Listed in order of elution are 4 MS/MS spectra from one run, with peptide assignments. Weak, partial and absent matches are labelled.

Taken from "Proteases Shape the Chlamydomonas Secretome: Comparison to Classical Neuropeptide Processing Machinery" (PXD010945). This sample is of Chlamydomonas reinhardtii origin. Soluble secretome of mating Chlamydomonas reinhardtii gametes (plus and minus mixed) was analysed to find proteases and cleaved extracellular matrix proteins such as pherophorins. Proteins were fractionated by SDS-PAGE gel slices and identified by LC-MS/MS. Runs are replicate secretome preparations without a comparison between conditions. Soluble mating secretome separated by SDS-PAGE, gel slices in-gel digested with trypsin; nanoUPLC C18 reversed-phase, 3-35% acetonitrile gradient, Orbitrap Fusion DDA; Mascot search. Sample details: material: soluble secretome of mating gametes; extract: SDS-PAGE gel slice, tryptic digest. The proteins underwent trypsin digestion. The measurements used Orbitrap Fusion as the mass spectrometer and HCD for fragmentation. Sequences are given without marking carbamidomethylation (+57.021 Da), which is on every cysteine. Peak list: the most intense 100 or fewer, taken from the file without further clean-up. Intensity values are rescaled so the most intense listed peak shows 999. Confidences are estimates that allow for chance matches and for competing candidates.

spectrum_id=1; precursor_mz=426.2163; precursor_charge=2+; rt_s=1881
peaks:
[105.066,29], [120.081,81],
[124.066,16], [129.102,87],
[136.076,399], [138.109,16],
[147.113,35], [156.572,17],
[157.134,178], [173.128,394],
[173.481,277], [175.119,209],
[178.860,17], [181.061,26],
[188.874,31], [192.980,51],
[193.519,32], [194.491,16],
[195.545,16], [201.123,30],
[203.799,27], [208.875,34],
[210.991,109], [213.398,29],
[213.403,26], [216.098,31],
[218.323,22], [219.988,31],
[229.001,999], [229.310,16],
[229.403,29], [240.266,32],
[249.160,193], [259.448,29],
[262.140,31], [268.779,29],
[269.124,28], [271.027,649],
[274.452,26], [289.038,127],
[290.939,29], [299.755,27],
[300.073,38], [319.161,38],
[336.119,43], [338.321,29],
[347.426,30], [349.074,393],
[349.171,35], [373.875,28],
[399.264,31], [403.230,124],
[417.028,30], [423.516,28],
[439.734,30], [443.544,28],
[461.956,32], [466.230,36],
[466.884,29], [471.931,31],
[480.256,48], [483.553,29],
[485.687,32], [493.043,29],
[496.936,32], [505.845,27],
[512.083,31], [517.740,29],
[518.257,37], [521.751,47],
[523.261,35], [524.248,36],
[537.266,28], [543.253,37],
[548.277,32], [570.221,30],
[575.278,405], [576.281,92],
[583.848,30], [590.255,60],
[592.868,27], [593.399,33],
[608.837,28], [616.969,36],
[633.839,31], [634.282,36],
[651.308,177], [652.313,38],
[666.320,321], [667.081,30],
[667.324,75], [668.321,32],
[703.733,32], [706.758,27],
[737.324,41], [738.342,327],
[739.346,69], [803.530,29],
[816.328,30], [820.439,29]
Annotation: 136.076 imm Y | 175.119 y1+ | 249.160 a2+ | 336.119 internal YGD | 403.230 y3+ | 518.257 y4+ | 548.277 b5+ | 575.278 y5+ | 576.281 y5+ isotope | 738.342 y6+ | 739.346 y6+ isotope
Best hit: IYGDVER
Match probability: 0.90
Modified residues: none
Order taken from the database: none

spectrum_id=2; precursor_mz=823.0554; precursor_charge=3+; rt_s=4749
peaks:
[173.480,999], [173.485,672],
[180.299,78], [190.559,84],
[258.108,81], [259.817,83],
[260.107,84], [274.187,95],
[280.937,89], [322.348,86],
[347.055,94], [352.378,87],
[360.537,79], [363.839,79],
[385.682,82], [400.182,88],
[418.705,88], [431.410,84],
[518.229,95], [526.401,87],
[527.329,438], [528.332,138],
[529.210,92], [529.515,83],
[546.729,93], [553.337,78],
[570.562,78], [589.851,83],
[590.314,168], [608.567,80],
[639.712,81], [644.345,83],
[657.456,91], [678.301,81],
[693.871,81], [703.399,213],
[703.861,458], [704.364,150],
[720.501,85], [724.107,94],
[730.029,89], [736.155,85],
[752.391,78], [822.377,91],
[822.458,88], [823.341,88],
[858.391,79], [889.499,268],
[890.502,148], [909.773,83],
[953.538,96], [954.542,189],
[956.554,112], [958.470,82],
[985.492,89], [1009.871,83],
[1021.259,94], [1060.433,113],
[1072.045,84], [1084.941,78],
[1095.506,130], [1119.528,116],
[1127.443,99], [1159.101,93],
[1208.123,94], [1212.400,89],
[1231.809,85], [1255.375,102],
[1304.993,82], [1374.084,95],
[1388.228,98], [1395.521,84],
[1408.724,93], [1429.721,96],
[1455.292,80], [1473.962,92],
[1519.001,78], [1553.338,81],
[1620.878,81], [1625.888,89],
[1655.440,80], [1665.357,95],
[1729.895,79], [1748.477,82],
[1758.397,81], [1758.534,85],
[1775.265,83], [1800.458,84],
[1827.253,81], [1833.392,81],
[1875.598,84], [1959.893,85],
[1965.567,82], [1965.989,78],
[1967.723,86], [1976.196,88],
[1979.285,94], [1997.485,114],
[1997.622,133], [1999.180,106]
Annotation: none
Best hit: unidentified

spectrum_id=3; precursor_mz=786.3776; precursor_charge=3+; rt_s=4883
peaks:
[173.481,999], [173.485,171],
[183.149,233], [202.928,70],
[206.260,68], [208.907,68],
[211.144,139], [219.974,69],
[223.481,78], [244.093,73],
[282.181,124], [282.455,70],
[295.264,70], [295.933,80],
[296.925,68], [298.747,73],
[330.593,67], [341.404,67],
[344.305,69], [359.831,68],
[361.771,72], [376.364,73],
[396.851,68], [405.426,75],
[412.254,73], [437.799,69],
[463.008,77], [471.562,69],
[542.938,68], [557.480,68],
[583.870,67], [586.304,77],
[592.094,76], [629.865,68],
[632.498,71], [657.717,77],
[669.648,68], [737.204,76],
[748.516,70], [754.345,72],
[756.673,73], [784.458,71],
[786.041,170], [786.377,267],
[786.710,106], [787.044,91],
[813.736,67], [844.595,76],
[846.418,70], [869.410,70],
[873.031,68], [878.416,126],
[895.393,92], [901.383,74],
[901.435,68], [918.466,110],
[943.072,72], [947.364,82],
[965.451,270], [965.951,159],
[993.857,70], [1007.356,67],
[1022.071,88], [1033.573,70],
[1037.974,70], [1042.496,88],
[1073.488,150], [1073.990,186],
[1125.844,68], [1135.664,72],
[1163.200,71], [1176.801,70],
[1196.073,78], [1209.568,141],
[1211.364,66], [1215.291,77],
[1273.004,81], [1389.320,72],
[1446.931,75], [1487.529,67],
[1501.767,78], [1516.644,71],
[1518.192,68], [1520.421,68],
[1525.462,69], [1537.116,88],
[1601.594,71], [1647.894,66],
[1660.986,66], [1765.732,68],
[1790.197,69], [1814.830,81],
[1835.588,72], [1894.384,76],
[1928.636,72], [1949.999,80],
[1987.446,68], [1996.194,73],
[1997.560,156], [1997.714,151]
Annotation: none
Best hit: unknown

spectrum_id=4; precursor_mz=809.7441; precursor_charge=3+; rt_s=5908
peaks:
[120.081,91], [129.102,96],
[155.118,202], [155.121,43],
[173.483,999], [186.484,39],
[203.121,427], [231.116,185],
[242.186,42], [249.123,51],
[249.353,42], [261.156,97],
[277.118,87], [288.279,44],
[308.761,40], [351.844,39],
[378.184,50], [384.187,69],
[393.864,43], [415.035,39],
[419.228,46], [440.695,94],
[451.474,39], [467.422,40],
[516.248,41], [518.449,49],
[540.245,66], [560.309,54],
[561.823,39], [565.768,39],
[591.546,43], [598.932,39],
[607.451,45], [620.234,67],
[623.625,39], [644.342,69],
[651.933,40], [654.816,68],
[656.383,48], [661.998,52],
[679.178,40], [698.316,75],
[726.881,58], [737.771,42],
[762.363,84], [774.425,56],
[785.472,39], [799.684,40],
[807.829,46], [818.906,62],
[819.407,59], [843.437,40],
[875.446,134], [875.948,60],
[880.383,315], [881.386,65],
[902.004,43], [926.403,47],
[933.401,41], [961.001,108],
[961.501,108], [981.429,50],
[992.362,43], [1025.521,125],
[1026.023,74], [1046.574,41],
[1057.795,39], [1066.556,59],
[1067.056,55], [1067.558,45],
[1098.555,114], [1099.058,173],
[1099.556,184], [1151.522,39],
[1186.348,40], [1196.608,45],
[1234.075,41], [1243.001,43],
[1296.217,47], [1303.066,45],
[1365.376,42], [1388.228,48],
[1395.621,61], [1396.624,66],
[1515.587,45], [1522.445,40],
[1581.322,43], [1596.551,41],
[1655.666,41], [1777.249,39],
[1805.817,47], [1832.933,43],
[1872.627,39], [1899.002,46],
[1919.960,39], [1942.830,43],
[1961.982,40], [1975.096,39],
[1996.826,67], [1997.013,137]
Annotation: none
Best hit: no confident match